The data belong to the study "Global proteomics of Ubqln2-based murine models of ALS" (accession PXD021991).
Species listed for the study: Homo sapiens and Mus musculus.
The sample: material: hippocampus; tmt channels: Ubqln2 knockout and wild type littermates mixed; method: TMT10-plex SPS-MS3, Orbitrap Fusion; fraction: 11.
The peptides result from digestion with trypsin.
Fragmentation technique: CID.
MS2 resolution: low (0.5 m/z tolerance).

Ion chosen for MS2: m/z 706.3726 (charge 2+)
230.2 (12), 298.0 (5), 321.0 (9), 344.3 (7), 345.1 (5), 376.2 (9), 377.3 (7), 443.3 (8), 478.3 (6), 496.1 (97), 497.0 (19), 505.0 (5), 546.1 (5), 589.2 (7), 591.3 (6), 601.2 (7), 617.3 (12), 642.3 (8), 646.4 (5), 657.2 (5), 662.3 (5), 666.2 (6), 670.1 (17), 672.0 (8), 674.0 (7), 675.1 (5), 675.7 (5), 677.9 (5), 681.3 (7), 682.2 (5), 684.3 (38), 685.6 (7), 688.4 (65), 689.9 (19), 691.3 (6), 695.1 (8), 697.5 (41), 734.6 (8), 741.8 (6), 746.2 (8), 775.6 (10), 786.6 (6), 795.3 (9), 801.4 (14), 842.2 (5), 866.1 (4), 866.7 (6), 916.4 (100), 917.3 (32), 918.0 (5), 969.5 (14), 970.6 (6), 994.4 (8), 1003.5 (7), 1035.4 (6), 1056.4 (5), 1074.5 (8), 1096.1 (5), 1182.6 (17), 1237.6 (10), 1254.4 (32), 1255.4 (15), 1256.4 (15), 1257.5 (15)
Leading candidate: [TMT6plex]-STQAALDSAYR (0.99)
Modified residues: a TMT 6/10/11-plex tag on the N-terminus
Calculated mass: 1410.7306 Da
Mass error: +0.0 ppm
Matched intensity: 51%
Bonds covered: 8 of 10
Species: Mus musculus
Order taken from the database: S1-T2, Q3-A4
Peak labels: 496.1 y4; 795.3 y7 +ALD; 994.4 y9 +QA; 617.3 b4; 688.4 b5 +A; 801.4 b6 +L; 916.4 b7 +D; 1003.5 b8 +S; 1074.5 b9 +A; 1237.6 b10 +Y; 321.0 y2-NH3; 478.3 y4-H2O; 1056.4 b9-H2O; 589.2 a4; 697.5 prec-H2O 2+; 497.0 y4 13C; 917.3 b7 13C